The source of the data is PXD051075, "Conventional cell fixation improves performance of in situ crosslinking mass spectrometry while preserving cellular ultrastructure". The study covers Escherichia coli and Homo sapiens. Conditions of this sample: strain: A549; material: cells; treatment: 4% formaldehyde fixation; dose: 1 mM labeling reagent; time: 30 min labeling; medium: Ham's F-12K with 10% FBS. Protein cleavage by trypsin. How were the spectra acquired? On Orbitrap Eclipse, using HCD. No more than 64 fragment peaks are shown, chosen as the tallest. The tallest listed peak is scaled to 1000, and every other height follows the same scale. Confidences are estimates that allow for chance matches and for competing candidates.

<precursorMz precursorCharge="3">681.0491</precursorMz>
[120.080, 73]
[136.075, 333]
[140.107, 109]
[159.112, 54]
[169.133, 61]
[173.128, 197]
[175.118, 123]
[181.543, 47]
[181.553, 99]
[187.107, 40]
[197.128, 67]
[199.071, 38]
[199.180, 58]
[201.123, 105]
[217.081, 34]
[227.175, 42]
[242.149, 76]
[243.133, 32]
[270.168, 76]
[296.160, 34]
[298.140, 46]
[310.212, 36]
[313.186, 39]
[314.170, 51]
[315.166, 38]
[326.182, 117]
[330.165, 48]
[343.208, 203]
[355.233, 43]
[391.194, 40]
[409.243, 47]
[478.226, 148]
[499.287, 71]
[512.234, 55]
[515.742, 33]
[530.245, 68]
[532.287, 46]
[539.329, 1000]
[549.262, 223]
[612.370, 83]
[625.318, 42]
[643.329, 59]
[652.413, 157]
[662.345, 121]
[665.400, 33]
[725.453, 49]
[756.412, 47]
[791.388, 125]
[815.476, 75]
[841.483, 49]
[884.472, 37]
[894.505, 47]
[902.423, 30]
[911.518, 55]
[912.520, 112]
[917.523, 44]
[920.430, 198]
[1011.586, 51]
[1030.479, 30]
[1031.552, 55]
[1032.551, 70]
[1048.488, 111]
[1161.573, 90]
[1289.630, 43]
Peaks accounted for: y1 175.118, y3 343.208, y5 539.329, y5++ 270.168, y6 652.413, y7 815.476, y9 1031.552, b2 187.107, b3 315.166, b4 499.287, b5 612.370, b6 725.453, b8 911.518, y3-NH3 326.182, b3-NH3 298.140, a2 159.112, internal PV-CO 169.133, internal PV 197.128, internal DT-H2O 199.071, internal LL-CO 199.180, internal DT 217.081, internal LL 227.175, internal IPV 310.212, internal QK(+56.03) 313.186, Y immonium 136.075, y9 13C 1032.551
Match: SVQK(+56.03)LLDAVDTYIPVPAR
Confidence: 0.90
Molecular formula: C93H153N23O28; Share of listed intensity explained: 52%; Protein: Elongation factor Tu, mitochondrial (TUFM, P49411); Order not fixed by the main ion series: S1-V2, D7-A8, D10-T11, P14-V15, P16-A17